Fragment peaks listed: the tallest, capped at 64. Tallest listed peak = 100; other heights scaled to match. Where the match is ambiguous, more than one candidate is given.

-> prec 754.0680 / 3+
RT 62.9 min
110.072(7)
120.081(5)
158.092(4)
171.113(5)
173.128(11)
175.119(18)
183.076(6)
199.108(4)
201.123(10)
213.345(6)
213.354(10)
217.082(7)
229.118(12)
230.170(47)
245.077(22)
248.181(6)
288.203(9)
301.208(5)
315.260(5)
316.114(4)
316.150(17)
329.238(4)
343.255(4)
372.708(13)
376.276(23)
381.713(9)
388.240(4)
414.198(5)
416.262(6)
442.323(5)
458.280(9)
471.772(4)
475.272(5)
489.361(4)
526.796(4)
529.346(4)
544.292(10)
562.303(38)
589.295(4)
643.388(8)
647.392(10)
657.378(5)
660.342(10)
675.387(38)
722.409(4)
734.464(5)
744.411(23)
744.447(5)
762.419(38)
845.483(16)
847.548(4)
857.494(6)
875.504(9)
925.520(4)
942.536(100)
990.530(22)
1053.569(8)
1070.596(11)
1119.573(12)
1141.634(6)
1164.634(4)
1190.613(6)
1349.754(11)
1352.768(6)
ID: [TMT6plex]-ASSSISIDEAQPTTNIQIR, 0.99
Chemical formula: C92[13C]4H163N26[15N]O35 | Calculated monoisotopic mass: 2259.1909 Da | Precursor error: -3.9 ppm | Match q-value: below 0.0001 | Protein: NSFL1 cofactor p47 (NSFL1C, F7E2S8) | Species: Equus caballus | Stretches of unproven order: none
What each peak is:
158.092 → y1-NH3
171.113 → PT-CO internal
173.128 → SI-CO internal
175.119 → y1
199.108 → PT internal
201.123 → SI internal
217.082 → DE-CO internal
229.118 → ID internal
230.170 → tag ion
245.077 → DE internal
288.203 → y2
301.208 → b1
316.114 → DEA internal
316.150 → SID internal
388.240 → b2
414.198 → PTTN internal
416.262 → y3
471.772 → y8++
475.272 → b3
526.796 → y9-H2O++
529.346 → y4
544.292 → b4-H2O
562.303 → b4
643.388 → y5
647.392 → a5
657.378 → b5-H2O
675.387 → b5
744.411 → b6-H2O
762.419 → b6
845.483 → y7
857.494 → b7-H2O
875.504 → b7
942.536 → y8
990.530 → b8
1053.569 → y9-NH3
1070.596 → y9
1119.573 → b9
1141.634 → y10
1190.613 → b10

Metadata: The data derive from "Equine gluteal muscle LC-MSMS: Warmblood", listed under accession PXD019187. Sample: Equus caballus. Recorded for this sample: strain: Warmblood; material: gluteus medius muscle; mixed groups: myofibrillar myopathy and control horses in one TMT10 set; extract: RIPA buffer protein extract, tryptic peptides. Proteolytic enzyme: trypsin. For these measurements the instrument was Q Exactive HF.